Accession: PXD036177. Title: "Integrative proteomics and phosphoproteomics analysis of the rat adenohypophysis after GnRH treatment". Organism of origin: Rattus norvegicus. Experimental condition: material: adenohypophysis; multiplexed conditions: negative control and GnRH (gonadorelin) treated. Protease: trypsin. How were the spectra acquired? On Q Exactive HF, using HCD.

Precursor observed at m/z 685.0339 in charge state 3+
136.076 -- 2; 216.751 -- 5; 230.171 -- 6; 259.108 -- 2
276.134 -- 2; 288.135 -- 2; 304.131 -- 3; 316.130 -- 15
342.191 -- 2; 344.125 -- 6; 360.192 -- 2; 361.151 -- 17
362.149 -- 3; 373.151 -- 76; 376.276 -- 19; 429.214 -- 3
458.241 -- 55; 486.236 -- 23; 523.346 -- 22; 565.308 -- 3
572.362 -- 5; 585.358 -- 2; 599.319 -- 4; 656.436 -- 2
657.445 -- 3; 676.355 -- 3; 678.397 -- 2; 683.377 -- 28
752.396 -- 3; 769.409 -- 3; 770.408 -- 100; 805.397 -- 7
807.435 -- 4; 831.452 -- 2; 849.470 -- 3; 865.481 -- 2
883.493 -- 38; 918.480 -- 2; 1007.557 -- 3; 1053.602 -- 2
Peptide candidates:
#1 [TMT6plex]-MLSEDLQSLELYINR, 0.90
Calculated monoisotopic mass: 2052.0764 Da
Mass error: +1.7 ppm
Explained intensity: 6%
Bond coverage: 6 of 14
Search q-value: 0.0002
Protein's organism: Rattus norvegicus
Measured neutral mass: 2052.080 Da
Residues the ladder does not order: M1-D5, S8-L9, Y12-R15
Identified fragments: 136.076 (Imm-Y), 230.171 (whole tag), 565.308 (y4), 678.397 (y5), 805.397 (b5), 807.435 (y6), 918.480 (b6), 1007.557 (y8)